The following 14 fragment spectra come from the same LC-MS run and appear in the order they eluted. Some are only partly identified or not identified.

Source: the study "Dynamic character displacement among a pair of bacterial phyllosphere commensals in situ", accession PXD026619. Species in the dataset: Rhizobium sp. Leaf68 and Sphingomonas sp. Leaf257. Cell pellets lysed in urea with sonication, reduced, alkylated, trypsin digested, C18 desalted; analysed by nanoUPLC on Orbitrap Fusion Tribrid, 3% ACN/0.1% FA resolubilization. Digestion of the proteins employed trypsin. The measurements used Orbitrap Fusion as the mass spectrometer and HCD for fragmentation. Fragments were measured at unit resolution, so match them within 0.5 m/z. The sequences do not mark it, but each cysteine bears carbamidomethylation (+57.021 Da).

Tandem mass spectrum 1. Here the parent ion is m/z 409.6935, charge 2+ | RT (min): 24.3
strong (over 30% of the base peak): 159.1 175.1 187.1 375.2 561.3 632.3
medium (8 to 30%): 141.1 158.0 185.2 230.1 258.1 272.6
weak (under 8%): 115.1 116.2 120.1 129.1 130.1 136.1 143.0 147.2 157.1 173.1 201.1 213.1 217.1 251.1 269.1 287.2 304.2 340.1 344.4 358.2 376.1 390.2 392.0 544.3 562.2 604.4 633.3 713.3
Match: DAAWAER 0.90
Molecular formula: C35H51N11O12
Share of listed intensity explained: 62%
Annotated peaks:
157.1  y1-H2O
158.0  y1-NH3
175.1  y1
187.1  b2
230.1  a3
258.1  b3
272.6  y4-H2O++ or y4-NH3++
287.2  y2-NH3
304.2  y2
358.2  y3-NH3
375.2  y3
376.1  y3 isotope
544.3  y4-NH3
561.3  y4
562.2  y4 isotope
632.3  y5
633.3  y5 isotope

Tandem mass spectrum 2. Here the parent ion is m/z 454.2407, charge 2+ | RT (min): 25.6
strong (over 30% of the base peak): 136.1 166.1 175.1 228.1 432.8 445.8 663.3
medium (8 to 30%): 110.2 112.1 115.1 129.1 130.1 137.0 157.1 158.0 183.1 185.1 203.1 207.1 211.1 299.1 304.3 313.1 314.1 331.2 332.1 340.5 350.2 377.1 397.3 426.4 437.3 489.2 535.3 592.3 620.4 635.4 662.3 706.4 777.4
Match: RAAYEAAR 0.45; else RAAYRSPS 0.20
Annotated peaks (first sequence):
129.1  a1
136.1  immonium Y
157.1  y1-H2O
175.1  y1
211.1  b2-NH3
228.1  b2
299.1  b3
592.3  y5-NH3
662.3  b6
663.3  y6-NH3

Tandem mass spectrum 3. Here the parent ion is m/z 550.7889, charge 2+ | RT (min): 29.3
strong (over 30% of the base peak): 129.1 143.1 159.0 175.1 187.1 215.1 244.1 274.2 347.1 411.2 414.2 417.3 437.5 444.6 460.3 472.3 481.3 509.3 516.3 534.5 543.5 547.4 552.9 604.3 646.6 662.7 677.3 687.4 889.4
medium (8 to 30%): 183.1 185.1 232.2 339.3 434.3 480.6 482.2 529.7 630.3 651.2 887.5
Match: no reliable match

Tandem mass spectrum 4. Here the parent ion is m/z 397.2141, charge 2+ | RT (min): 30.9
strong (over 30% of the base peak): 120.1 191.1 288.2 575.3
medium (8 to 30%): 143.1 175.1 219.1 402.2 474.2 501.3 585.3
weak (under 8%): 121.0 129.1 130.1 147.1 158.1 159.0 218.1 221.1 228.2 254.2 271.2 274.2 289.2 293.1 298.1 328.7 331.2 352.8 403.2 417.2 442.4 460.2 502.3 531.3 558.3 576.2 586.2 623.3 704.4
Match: AFTGELR 0.90
Molecular formula: C35H56N10O11
Share of listed intensity explained: 66%
Annotated peaks:
120.1  immonium F
158.1  y1-NH3
175.1  y1
191.1  a2
219.1  b2
271.2  y2-NH3
288.2  y2
417.2  y3
474.2  y4
558.3  y5-NH3
575.3  y5
576.2  y5 isotope
704.4  y6-H2O

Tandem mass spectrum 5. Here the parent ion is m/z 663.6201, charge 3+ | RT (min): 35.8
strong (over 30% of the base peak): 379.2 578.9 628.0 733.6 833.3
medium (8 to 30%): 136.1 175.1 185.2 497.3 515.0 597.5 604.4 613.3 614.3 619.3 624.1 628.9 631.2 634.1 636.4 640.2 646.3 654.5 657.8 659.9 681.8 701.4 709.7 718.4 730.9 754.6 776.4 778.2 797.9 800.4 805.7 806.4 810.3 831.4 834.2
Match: no reliable match

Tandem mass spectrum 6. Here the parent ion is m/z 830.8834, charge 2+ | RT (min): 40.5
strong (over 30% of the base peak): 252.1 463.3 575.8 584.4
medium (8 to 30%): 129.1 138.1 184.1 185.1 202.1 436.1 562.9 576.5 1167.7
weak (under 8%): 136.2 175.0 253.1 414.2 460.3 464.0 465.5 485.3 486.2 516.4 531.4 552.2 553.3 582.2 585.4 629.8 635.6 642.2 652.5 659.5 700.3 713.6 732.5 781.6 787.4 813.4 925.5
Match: unknown

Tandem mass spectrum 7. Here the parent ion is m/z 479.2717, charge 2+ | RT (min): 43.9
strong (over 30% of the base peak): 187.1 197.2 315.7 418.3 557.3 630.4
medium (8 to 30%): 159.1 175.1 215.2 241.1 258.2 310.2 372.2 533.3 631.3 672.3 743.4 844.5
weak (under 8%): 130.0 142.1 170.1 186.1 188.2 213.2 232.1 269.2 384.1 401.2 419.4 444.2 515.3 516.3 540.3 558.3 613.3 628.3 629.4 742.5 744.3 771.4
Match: ITLPDGSVR 0.98
Molecular formula: C41H72N12O14
Share of listed intensity explained: 73%
Annotated peaks:
175.1  y1
187.1  a2
197.2  b2-H2O
215.2  b2
258.2  y5-H2O++
310.2  b3-H2O
315.7  y6++
372.2  y7++
401.2  y4-NH3
418.3  y4
419.4  y4 isotope
515.3  y5-H2O
533.3  y5
540.3  b5
613.3  y6-NH3
630.4  y6
631.3  y6 isotope
743.4  y7
744.3  y7 isotope
844.5  y8

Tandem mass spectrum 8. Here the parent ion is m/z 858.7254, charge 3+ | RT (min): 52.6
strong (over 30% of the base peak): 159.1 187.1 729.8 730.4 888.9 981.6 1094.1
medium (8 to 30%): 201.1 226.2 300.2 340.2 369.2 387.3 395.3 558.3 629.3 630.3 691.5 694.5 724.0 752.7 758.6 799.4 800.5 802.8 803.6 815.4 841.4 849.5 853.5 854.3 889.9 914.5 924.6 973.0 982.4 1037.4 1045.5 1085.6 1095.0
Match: unidentified

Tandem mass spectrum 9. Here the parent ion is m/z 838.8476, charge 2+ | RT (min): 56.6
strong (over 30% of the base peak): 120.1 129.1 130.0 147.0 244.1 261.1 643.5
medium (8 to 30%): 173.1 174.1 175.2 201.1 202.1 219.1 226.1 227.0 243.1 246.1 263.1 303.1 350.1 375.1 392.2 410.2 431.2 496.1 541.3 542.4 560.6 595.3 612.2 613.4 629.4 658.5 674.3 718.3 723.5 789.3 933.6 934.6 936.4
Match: NSKTNEDFFDSMNQ 0.99
Molecular formula: C69H101N19O28S
Share of listed intensity explained: 52%
Annotated peaks:
120.1  immonium F
129.1  y1-H2O
147.0  y1
202.1  b2
243.1  y2-H2O
244.1  y2-NH3
261.1  y2
375.1  y3-NH3
392.2  y3
431.2  b4
643.5  b11++
674.3  b6
789.3  b7
936.4  b8

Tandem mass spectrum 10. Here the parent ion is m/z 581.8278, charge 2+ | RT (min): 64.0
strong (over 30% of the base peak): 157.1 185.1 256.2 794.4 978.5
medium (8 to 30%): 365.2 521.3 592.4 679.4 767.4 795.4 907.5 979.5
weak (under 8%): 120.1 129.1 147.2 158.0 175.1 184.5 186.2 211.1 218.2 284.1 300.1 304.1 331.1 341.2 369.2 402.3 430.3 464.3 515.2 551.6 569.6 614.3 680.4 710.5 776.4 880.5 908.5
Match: AIAENYVLAAK 0.65
Annotated peaks:
129.1  y1-H2O
147.2  y1
157.1  a2
185.1  b2
218.2  y2
256.2  b3
402.3  y4
907.5  y8
908.5  y8 isotope
978.5  y9
979.5  y9 isotope

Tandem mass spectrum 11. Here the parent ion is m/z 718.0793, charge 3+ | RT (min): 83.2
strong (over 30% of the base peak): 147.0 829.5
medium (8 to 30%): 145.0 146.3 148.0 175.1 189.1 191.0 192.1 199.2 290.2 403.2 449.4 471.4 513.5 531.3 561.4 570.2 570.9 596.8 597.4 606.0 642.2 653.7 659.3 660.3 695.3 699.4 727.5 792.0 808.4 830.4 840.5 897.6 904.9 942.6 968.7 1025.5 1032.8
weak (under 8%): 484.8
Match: AARAKQNSAAASQGLALALIAR 0.80; else PAAYQLLAALPTLPASGKVDR 0.05
Annotated peaks (first sequence):
175.1  y1
449.4  y9++
484.8  b10++
513.5  y10++
727.5  y7
840.5  y8
897.6  y9 or b19++
1025.5  y10

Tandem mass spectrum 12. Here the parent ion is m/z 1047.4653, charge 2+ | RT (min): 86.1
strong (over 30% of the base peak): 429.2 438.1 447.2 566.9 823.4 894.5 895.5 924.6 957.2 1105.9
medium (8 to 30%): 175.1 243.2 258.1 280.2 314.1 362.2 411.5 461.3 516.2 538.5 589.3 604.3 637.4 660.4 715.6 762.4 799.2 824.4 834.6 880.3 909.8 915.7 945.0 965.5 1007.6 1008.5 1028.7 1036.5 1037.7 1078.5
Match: MDPSEDSPAQAAAWIDAYR 0.90
Molecular formula: C90H132N24O32S
Share of listed intensity explained: 31%
Annotated peaks:
175.1  y1
637.4  y5
762.4  b7
823.4  y6
824.4  y6 isotope
894.5  y7
895.5  y7 isotope
915.7  y17-H2O++
924.6  y17++
965.5  y8
1036.5  y9

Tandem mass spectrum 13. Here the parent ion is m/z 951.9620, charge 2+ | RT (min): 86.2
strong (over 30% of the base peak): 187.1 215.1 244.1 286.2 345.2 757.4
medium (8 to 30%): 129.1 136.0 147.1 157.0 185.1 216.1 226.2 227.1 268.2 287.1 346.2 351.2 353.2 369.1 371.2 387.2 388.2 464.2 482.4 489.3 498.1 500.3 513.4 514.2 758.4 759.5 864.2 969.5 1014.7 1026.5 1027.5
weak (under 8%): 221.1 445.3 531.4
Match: TIALTFDDGPDPEWTPK 0.98
Molecular formula: C87H127N19O29
Share of listed intensity explained: 66%
Annotated peaks:
129.1  y1-H2O
147.1  y1
187.1  a2
215.1  b2
226.2  y2-H2O
227.1  y2-NH3
244.1  y2
268.2  b3-H2O
286.2  b3
345.2  y3
371.2  a4
482.4  b5-H2O
500.3  b5
514.2  y4-NH3 or y9++
531.4  y4
757.4  y6
758.4  y6 isotope
969.5  y8
1026.5  y9

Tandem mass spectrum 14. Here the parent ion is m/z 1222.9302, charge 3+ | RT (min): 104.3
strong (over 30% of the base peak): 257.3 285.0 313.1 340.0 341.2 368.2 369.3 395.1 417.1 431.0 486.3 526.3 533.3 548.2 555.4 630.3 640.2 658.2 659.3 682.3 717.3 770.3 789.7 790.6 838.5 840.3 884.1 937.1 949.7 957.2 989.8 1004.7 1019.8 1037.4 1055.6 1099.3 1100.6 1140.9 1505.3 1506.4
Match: LAGSSGANPFACIAAGIACLWGPAHGGANEAALNMLR 0.60
Annotated peaks:
533.3  y4
658.2  b8
659.3  b8 isotope
717.3  y6
1019.8  y19++
1505.3  y29++